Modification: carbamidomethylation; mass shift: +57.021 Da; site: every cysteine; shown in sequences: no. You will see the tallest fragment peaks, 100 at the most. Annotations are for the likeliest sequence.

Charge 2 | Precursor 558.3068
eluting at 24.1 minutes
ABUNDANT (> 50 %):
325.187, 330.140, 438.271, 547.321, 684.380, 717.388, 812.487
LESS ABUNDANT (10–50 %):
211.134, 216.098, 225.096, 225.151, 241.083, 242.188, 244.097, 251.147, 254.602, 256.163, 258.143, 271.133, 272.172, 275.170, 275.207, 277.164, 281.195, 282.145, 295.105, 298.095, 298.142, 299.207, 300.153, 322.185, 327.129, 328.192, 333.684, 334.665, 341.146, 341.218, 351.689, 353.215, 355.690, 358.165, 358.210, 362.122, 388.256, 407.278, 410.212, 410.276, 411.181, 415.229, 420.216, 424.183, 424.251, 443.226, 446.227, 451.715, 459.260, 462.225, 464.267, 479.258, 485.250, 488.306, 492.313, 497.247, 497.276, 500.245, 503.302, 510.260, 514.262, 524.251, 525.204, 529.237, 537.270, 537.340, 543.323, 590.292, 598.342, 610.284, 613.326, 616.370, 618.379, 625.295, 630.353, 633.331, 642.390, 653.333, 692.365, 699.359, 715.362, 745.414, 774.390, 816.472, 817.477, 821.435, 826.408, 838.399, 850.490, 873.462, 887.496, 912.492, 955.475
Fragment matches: {"275.17": "y3 +AGK", "388.26": "y4 +I", "630.35": "y6 +QN", "717.39": "y7 +S", "816.47": "y8 +V", "887.50": "y9 +A", "300.15": "b3 +EVA", "912.49": "b9", "258.14": "y3-NH3", "613.33": "y6-NH3", "282.15": "b3-H2O"}
Plausible peptides:
1. EVAVSQNIAGK (0.90)
Mods: none
Formula: C47H82N14O17
Mass error: +0.7 ppm
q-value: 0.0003
Precursor neutral mass: 1114.599 Da
Residues the ladder does not order: E1-V2, Q6-N7, G10-K11

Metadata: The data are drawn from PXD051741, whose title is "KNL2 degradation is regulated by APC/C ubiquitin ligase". The sample was prepared from Arabidopsis thaliana. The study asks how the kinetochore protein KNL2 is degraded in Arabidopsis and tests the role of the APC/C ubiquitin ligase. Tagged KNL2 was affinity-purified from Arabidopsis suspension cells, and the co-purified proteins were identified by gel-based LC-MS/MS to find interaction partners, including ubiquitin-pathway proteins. Recorded for this sample: extract: IgG bead affinity purification, in-gel tryptic digest. Proteins were cut into peptides with trypsin. Tandem mass spectra were obtained on maXis.